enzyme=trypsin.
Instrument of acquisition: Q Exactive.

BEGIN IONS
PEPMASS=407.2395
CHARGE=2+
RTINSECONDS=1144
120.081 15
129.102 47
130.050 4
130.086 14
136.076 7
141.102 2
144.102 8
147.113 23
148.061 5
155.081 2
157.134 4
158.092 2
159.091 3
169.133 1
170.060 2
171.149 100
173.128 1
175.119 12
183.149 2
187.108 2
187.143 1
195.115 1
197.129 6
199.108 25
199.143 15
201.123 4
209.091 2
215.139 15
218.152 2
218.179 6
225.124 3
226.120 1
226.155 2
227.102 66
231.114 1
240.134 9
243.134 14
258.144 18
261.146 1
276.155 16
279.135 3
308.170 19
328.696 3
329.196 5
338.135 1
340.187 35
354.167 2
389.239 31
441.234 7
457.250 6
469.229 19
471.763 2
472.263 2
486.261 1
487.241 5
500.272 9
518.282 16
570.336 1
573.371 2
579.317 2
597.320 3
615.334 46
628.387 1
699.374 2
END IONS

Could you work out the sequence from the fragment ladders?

The neutral mass calculated from the precursor m/z 407.2395 and charge 2+ is 812.464 Da.

y ions read from the C-terminal end; the starting point is water plus a proton (19.018):
y1 147.113: +128.095 = K
y2 276.155: +129.042 = E
y3 389.239: +113.084 = L/I
y4 518.282: +129.043 = E
y5 615.334: +97.052 = P
The gap from the last y ion to the whole peptide (MH+) is 198.14, which corresponds to tentatively V + V

Sequence with mass gaps: <198.14>PELEK. L = Leu or Ile.

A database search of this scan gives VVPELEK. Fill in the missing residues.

VV accounts for the 198.14 gap (calc. 198.137).
Total: 812.464 Da calculated, 812.464 Da from the precursor.

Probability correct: 99%
Ions assigned: y1 (147.11); y2 (276.16); y3 (389.24); y4 (518.28); y5 (615.33); y5++ (308.17); b2 (199.14); y1-H2O (129.10); y1-NH3 (130.09); y2-H2O (258.14); y4-H2O (500.27); y5-H2O (597.32); a2 (171.15); VP-CO internal (169.13); VP internal (197.13); PE-CO internal (199.11); PE-H2O internal (209.09); EL-CO internal (215.14); EL-H2O internal (225.12); PE internal (227.10); EL internal (243.13); PEL internal (340.19); PELE internal (469.23)